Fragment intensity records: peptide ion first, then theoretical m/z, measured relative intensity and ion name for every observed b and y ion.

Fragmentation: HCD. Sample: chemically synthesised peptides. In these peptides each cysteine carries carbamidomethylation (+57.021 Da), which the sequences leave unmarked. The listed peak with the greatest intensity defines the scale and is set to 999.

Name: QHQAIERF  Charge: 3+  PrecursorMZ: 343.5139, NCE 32
166.086	310	y1
266.125	310	b2
322.187	280	y2
394.183	240	b3
451.230	999	y3
465.220	160	b4
635.351	130	y5

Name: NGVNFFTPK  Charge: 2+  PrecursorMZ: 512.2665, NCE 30
147.113	250	y1
172.072	589	b2
244.166	679	y2
271.140	390	b3
345.213	270	y3
492.282	130	y4
639.350	230	y5
753.393	999	y6
852.461	180	y7
909.483	150	y8

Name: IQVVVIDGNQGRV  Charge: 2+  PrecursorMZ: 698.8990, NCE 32
242.150	999	b2
331.209	30	y3
341.218	549	b3
440.287	160	b4
459.267	20	y4
539.355	40	b5
573.310	20	y5
630.332	380	y6
745.359	280	y7
858.443	440	y8
957.511	500	y9
1056.580	440	y10
1155.648	410	y11

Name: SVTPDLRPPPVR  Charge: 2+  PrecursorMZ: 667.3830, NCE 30
175.119	300	y1
187.108	100	b2
417.769	999	y7++
565.346	300	y5
769.420	100	b7
1159.647	100	b11

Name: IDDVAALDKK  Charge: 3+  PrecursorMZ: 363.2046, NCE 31
147.113	240	y1
229.118	160	b2
252.163	10	y4++
275.208	839	y2
287.682	30	y5++
323.200	30	y6++
344.145	280	b3
372.734	40	y7++
390.235	380	y3
443.214	50	b4
487.761	30	y9++
503.319	310	y4
514.251	10	b5
574.356	589	y5
645.393	999	y6
744.461	160	y7

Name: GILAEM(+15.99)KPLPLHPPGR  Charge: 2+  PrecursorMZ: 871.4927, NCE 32
171.113	50	b2
175.119	50	y1
284.197	160	b3
329.193	60	y3
355.234	70	b4
426.246	789	y4
484.277	60	b5
563.305	130	y5
629.858	60	y11++
729.898	50	y13++
773.442	280	y7
969.544	70	b9
983.578	999	y9
1111.673	150	y10
1316.740	160	b12

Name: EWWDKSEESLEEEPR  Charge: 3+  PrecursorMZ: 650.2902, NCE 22
175.119	20	y1
272.172	240	y2
316.129	100	b2
330.153	70	y5++
386.695	110	y6++
401.214	150	y3
430.211	80	y7++
494.733	20	y8++
530.257	539	y4
545.727	20	b8++
589.243	90	b9++
659.299	999	y5
666.818	60	y11++
710.307	30	b11++
724.331	150	y12++
772.384	180	y6
774.828	10	b12++
817.371	549	y13++
859.416	150	y7
910.410	20	y14++
961.405	20	b7
988.458	30	y8
1090.448	40	b8
1177.480	70	b9
1204.533	10	y10
1290.564	10	b10

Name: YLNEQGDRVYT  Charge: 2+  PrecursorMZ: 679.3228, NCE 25
120.066	60	y1
277.155	490	b2
283.129	470	y2
382.197	30	y3
391.198	220	b3
484.228	20	y8++
488.728	150	b8++
520.240	160	b4
538.262	370	b9++
541.249	170	y9++
597.791	110	y10++
619.794	250	b10++
648.299	90	b5
653.325	60	y5
710.347	609	y6
820.347	40	b7
838.405	470	y7
967.448	320	y8
976.448	130	b8
1075.517	589	b9
1081.491	999	y9
1194.575	70	y10
1238.580	50	b10

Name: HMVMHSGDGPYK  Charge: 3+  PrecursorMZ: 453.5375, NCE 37
147.113	999	y1
269.107	689	b2
310.176	330	y2
318.641	80	b5++
362.157	70	b6++
368.175	619	b3
448.181	310	b8++
464.250	360	y4
476.692	350	b9++
499.216	500	b4
579.277	70	y5
636.299	110	y6
723.331	240	y7
860.390	60	y8

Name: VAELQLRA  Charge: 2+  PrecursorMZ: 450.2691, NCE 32
171.113	430	b2
246.156	80	y2
300.155	120	b3
300.695	20	y5++
359.240	150	y3
487.299	330	y4
600.383	529	y5
729.425	999	y6
800.462	849	y7

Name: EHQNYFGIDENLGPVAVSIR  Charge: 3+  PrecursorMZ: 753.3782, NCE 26
175.119	20	y1
267.109	40	b2
288.203	20	y2
371.235	230	y7++
375.235	120	y3
395.167	30	b3
399.745	50	y8++
474.303	110	y4
495.227	20	b8++
509.210	20	b4
545.341	200	y5
552.741	30	b9++
617.262	50	b10++
644.409	60	y6
672.274	110	b5
674.284	110	b11++
730.826	140	b12++
741.462	579	y7
759.336	20	b13++
798.483	999	y8
819.342	130	b6
876.363	130	b7
911.567	110	y9
989.448	200	b8
1025.610	80	y10
1104.474	70	b9
1233.517	50	b10
1269.680	30	y12
1347.560	90	b11
1460.644	30	b12
1517.666	40	b13